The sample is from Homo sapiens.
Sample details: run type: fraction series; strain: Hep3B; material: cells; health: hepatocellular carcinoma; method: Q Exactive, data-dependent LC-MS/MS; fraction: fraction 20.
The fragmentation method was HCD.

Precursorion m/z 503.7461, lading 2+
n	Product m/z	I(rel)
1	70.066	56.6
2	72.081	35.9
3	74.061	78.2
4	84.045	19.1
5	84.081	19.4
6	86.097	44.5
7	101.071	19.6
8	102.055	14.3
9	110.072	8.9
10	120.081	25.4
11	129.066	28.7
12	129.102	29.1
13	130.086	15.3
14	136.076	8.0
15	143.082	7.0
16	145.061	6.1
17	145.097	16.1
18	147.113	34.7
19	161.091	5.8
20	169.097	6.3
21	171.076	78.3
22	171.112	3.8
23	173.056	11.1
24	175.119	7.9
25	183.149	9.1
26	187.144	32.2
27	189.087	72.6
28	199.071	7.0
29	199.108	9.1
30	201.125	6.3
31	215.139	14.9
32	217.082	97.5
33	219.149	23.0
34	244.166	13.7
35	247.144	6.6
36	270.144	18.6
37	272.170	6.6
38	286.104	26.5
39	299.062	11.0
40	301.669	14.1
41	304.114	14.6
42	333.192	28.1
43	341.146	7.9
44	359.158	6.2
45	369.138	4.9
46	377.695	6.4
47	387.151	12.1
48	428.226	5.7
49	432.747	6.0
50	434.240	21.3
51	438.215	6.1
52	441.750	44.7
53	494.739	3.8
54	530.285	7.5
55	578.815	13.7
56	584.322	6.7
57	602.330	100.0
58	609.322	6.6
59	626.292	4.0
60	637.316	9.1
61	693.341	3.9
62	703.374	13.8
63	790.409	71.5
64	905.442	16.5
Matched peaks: 147.113 y1, 333.192 y2, 434.240 y3, 602.330 y5, 301.669 y5++, 703.374 y6, 790.409 y7, 905.442 y8, 217.082 b2, 304.114 b3, 129.102 y1-H2O, 130.086 y1-NH3, 584.322 y5-H2O, 199.071 b2-H2O, 286.104 b3-H2O, 387.151 b4-H2O, 74.061 a1, 189.087 a2, 494.739 p-H2O++, 169.097 int PA, 171.112 int TP-CO, 199.108 int TP, 270.144 int TPA, 70.066 imm. P, 84.081 imm. K-NH3
Top hit: TDSTPATWK
Posterior probability: 0.99
PTMs: none
Elemental formula: C44H67N11O16
Backbone bonds with an ion: 7 of 8
Protein match: H/ACA ribonucleoprotein complex subunit DKC1 (DKC1, O60832)
Position in protein: 405-413
Organism: Homo sapiens